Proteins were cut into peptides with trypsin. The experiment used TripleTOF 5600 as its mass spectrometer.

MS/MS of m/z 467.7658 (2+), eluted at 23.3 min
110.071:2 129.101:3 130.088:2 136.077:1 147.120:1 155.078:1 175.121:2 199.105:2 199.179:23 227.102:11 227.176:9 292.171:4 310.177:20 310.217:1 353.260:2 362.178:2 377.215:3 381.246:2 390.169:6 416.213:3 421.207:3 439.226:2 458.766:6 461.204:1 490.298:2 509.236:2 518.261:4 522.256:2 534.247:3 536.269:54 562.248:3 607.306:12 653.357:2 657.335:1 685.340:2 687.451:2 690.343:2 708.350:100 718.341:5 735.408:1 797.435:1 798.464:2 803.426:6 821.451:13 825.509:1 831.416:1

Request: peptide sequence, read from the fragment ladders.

The neutral mass is 933.517 Da for the 2+ precursor at m/z 467.7658.

y ladder from the C-terminus, baseline water + proton = 19.018:
y2 310.177: +291.159 = a gap that could be K + Y
y3 439.226: +129.049 = E
y4 536.269: +97.043 = P
y5 607.306: +71.037 = A
y6 708.350: +101.044 = T
y7 821.451: +113.101 = L/I
Whole peptide (MH+) minus the last y ion: 113.07 = L/I

Combined: LLTAPE[291.159 Da]. These steps give only the mass of each gap. Mass does not tell L from I, so L stands for either.

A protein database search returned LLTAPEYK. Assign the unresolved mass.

291.159: YK, 291.158 by calculation
Its calculated mass is 933.517 Da, and the precursor gives 933.517.

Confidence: 99%
Fragment ions:
310.177 y2 +YK
439.226 y3 +E
536.269 y4 +P
607.306 y5 +A
708.350 y6 +T
821.451 y7 +L
227.176 b2 +LL
129.101 y1-H2O
130.088 y1-NH3
421.207 y3-H2O
518.261 y4-H2O
690.343 y6-H2O
803.426 y7-H2O
310.217 b3-H2O
381.246 b4-H2O
199.179 a2
458.766 precursor-H2O++
227.102 internal PE
390.169 internal PEY
461.204 internal APEY
136.077 imm. Y